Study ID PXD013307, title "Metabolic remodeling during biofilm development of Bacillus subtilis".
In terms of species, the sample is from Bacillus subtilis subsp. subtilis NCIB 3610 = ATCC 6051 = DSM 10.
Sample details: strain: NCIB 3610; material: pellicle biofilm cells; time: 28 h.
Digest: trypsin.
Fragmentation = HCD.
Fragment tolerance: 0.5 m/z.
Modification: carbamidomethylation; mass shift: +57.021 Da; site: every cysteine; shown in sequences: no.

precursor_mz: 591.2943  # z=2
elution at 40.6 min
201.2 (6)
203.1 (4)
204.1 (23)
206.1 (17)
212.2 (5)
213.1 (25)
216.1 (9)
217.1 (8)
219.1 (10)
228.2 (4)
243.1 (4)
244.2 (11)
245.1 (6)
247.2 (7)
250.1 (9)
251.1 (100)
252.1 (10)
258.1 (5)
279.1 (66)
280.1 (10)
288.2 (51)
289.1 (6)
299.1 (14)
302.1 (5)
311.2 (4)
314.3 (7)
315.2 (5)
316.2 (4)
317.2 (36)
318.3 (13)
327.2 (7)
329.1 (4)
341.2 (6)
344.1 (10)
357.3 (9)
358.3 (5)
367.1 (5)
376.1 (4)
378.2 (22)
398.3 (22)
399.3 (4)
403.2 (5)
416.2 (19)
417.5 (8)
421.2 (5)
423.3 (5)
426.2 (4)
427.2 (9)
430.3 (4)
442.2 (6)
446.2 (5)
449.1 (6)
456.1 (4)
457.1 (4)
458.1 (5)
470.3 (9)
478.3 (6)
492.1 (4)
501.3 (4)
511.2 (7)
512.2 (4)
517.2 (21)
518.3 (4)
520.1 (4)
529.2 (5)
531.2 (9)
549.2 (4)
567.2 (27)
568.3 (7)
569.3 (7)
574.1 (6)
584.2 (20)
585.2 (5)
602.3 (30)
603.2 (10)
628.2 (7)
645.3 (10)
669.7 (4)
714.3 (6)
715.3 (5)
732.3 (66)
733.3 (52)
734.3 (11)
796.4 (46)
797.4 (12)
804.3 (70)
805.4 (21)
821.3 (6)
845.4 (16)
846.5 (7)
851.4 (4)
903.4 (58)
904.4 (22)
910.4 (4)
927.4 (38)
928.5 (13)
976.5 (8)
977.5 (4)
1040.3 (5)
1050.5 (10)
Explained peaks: 251.1 [a2], 279.1 [b2], 288.2 [y2], 378.2 [b3], 403.2 [y3], 421.2 [a4], 449.1 [b4], 531.2 [y4], 584.2 [y5-H2O], 602.3 [y5], 603.2 [y5 13C], 733.3 [y6], 734.3 [y6 13C], 804.3 [y7], 805.4 [y7 13C], 903.4 [y8], 904.4 [y8 13C], 1050.5 [y9]
Leading candidate: MFVAMAQDIR
Chance of being right: 0.99
Modified residues: none; Elemental formula: C51H84N14O14S2; Explained intensity: 41%; Bonds covered: 8 of 9; Source protein: GTP pyrophosphokinase (relA, O54408); Position in protein: 127-136; Organism: Bacillus subtilis; Order not shown by the fragments: I9-R10